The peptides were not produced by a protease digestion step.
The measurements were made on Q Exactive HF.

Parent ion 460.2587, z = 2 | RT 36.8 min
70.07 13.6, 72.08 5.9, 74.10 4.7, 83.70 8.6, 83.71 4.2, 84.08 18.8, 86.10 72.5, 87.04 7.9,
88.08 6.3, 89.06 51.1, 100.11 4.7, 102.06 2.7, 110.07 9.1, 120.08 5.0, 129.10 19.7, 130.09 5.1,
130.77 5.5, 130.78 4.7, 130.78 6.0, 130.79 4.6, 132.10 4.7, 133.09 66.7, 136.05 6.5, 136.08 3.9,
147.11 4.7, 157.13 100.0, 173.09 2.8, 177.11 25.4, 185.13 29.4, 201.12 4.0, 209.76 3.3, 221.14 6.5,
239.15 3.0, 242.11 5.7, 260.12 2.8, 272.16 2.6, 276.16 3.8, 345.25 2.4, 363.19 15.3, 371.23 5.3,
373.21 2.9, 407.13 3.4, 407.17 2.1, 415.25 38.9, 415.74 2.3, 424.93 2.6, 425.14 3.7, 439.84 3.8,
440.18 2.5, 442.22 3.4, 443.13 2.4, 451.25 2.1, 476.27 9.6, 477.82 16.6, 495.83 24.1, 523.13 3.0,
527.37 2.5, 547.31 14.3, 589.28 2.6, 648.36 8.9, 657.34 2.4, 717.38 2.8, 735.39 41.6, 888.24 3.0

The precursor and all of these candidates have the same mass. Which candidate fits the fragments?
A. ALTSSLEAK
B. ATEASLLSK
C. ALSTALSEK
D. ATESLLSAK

C
Ion matches (b and y): 5 for A, 2 for B, 10 for C and 2 for D.

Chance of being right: 99%
Fragment assignments: 157.13 is a2, 86.10 is imm L/I, 735.39 is y7, 185.13 is b2, 129.10 is y1-H2O, 84.08 is imm K-NH3, 363.19 is y3, 547.31 is y5, 476.27 is y4, 648.36 is y6, 242.11 is internal STA-H2O, 130.09 is y1-NH3, 147.11 is y1, 201.12 is internal LS, 276.16 is y2, 373.21 is b4, 717.38 is y7-H2O, 173.09 is internal TA, 260.12 is internal STA, 102.06 is imm E, 272.16 is b3, 415.74 is y8-H2O(2+), 451.25 is precursor-H2O(2+)